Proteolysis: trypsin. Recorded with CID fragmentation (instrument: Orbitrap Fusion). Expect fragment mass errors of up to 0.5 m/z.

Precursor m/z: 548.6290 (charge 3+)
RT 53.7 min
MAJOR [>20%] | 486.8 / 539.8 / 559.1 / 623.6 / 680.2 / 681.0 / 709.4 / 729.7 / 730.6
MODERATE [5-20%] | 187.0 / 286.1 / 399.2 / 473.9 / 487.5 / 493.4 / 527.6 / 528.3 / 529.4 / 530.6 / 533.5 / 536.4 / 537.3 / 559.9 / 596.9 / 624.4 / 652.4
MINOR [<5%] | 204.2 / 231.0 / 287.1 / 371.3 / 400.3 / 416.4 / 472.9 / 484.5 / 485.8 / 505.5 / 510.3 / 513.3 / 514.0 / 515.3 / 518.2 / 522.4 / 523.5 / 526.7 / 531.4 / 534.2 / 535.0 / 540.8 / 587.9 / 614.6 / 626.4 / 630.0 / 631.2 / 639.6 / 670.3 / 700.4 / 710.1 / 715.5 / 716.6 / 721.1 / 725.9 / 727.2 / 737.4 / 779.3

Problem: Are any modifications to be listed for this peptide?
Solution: Modifications to report: none.

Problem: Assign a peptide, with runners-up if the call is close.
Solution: GEVIEGLDEAAKLDGK - 99%

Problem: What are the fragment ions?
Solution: 204.2: y2 | 530.6: y10²⁺ | 559.1: y11²⁺ | 623.6: y12²⁺ | 680.2: y13²⁺ | 729.7: y14²⁺ | 486.8: y14³⁺ | 187.0: b2 | 286.1: b3 | 399.2: b4 | 528.3: b5 | 510.3: b5-H2O | 400.3: b4 isotope

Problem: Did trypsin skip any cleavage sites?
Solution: Missed sites: 1, after K12.

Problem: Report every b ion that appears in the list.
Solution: b2, b3, b4 and b5.